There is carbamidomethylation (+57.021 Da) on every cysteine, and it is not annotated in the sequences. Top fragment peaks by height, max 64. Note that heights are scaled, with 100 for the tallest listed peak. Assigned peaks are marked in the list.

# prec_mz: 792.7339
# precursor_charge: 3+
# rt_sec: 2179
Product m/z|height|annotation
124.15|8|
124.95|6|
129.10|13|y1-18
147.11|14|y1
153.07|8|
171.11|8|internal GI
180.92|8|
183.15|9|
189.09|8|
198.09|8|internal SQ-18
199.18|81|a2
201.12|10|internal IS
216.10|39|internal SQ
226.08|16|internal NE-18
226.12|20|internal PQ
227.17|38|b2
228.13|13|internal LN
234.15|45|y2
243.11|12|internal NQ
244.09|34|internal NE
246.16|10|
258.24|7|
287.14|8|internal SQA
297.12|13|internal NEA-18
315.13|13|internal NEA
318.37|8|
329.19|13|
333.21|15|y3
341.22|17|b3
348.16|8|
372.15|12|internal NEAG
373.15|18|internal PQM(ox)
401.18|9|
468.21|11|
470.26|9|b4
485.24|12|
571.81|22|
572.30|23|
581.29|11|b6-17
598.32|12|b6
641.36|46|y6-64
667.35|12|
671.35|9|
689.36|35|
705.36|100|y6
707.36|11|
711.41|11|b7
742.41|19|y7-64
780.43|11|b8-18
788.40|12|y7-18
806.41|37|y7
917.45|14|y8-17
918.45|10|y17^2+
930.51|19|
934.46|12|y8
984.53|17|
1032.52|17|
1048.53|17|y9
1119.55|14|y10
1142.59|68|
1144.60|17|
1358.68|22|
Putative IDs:
1) ILNEAGISMLSQANQTPQM(ox)VSK | near certain, 99%
PTMs: oxidation on M19
Elemental formula: C99H170N28O35S2
Precursor mass error: -1.1 ppm
Explained intensity: 66%
Bonds covered: 14 of 21

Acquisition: The proteins underwent trypsin digestion. The mass spectrometer used was Q Exactive HF, with HCD as the fragmentation method.